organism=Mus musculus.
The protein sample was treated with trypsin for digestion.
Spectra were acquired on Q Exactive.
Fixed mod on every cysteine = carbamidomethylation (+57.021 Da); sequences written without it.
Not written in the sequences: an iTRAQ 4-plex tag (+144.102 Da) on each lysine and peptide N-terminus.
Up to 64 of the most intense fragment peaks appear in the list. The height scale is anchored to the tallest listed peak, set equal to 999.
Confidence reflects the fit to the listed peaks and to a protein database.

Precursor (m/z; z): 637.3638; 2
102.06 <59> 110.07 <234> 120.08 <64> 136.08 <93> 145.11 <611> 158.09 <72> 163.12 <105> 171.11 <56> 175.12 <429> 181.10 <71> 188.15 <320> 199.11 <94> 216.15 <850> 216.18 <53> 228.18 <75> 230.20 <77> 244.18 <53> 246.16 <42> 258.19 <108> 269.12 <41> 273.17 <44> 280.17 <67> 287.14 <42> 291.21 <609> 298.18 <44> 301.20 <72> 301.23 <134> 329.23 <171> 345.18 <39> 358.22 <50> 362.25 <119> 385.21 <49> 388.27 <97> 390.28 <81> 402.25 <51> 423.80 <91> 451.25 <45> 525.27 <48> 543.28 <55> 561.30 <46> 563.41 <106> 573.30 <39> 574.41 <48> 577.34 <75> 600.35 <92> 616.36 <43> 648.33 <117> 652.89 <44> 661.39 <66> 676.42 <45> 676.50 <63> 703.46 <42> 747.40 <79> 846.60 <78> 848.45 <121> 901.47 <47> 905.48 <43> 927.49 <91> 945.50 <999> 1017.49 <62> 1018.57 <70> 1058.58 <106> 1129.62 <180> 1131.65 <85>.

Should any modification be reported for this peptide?
Modifications to report: none.

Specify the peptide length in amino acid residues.
11 residues.

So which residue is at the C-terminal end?
Arginine, written R.

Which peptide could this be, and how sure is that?
AIPTVSSAVER
Confidence: confident, 99%

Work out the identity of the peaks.
imm(E) at 102.06; whole tag at 145.11; y_1-NH3 at 158.09; int. AV at 171.11; y_1 at 175.12; int. PT-H2O at 181.10; a_1 at 188.15; int. PT at 199.11; b_1 at 216.15; int. PTV-H2O at 280.17; y_2-NH3 at 287.14; int. PTV at 298.18; a_2 at 301.23; b_2 at 329.23; int. VSSA at 345.18; int. PTVS at 385.21; int. PTVSSA at 543.28; y_5 at 561.30; y_6 at 648.33; y_7 at 747.40; y_8 at 848.45; y_9-H2O at 927.49; y_9 at 945.50; y_10 at 1058.58

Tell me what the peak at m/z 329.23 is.
The ion b_2 gives the peak at m/z 329.23; it corresponds to the first 2 residues (AI), charge 1+.

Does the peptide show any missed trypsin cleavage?
Missed sites: 0.